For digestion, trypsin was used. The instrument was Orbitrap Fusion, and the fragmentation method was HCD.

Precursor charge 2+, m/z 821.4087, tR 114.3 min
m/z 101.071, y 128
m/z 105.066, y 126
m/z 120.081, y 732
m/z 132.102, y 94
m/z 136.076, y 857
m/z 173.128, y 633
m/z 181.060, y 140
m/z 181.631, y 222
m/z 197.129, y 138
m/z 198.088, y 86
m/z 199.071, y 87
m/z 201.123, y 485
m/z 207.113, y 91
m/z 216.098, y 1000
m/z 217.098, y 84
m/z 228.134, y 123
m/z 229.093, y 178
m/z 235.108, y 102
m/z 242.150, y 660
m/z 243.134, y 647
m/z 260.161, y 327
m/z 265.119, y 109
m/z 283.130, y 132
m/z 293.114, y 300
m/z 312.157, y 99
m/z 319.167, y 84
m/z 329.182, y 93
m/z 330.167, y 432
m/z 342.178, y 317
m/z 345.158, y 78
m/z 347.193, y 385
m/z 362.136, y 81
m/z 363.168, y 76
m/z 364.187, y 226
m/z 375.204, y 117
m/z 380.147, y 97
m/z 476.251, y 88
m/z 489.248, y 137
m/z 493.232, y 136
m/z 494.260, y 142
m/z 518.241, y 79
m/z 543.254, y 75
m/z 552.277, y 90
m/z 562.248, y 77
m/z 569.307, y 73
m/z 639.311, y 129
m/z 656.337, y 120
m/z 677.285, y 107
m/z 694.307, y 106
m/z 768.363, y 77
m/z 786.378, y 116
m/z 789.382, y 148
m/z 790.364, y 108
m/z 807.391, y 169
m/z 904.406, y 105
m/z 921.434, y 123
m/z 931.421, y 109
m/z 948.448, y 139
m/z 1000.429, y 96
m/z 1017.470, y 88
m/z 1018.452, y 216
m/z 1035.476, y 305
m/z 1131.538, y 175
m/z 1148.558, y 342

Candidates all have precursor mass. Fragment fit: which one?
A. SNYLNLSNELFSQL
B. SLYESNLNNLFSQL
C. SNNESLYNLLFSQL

The answer is B. How many b and y ions match? 6 for A, 12 for B and 6 for C.

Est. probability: 99%
Fragment ions:
internal SQ: 216.098
immonium Y: 136.076
immonium F: 120.081
y2-H2O: 242.150
y2-NH3: 243.134
a2: 173.128
b2: 201.123
y3-NH3: 330.167
y3: 347.193
b10: 1148.558
y2: 260.161
internal NLN: 342.178
b9: 1035.476
internal YE: 293.114
b3: 364.187
b9-NH3: 1018.452
internal NN: 229.093
b10-NH3: 1131.538
b7: 807.391
b7-H2O: 789.382
y4: 494.260
internal NNLF: 489.248
b4: 493.232
immonium Q: 101.071
internal NL: 228.134
b8: 921.434
internal NLF: 375.204
internal YE-CO: 265.119
b7-NH3: 790.364
b6-NH3: 677.285
b6: 694.307
b8-NH3: 904.406
internal FS: 235.108
internal YES: 380.147
y1: 132.102
y3-H2O: 329.182
internal FS-CO: 207.113
b9-H2O: 1017.470
y4-H2O: 476.251
internal SQ-H2O: 198.088
internal FS-H2O: 217.098
internal YES-H2O: 362.136
internal FSQ-H2O: 345.158
b5-H2O: 562.248
internal FSQ: 363.168